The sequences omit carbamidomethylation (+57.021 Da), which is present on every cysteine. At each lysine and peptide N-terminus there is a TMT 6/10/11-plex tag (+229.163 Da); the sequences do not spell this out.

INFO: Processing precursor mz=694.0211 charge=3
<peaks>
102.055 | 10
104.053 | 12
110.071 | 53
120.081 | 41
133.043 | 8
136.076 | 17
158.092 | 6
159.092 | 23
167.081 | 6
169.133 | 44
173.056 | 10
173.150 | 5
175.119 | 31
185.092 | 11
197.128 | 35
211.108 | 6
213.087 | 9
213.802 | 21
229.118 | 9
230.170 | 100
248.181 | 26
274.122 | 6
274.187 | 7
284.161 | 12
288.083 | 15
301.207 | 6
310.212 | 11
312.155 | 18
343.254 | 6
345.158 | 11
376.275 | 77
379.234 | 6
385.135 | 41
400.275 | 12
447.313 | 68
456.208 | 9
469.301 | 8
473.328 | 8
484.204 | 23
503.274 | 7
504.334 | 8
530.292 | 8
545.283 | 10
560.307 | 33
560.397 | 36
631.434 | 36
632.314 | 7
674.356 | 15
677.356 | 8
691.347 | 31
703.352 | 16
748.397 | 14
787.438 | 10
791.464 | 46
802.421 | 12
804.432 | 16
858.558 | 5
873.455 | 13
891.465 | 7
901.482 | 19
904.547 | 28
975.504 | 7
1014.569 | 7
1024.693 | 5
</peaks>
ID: AVCMLSNTTAVAEAWAR
P(correct): 99%
Next best: -
Modifications: only the fixed ones | Molecular formula: C86[13C]4H147N24[15N]O27S2 | Calculated mass: 2079.0444 Da | Mass error: -1.4 ppm | Explained intensity: 28% | Cleavages seen: 12 of 16 | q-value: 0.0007 | Protein match: Tubulin alpha-1C chain (TUBA1C, Q9BQE3) | Protein positions: 374-390 | Measured neutral mass: 2079.041 Da | Residues the ladder does not order: N7-T9, A14-A16
Fragment assignments:
175.119: y1
503.274: y4
632.314: y5
703.352: y6
802.421: y7
873.455: y8
301.207: b1
400.275: b2
560.307: b3
691.347: b4
804.432: b5
891.465: b6
158.092: y1-NH3
102.055: imm. E
104.053: imm. M
133.043: imm. C(cam)
159.092: imm. W
230.170: intact tag

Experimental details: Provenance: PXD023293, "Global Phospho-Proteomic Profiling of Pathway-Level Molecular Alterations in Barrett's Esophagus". The material is from Homo sapiens. enzyme=trypsin. The instrument used was Q Exactive HF-X. Fragment m/z values are singly charged equivalents where a charge could be assigned, and as recorded otherwise.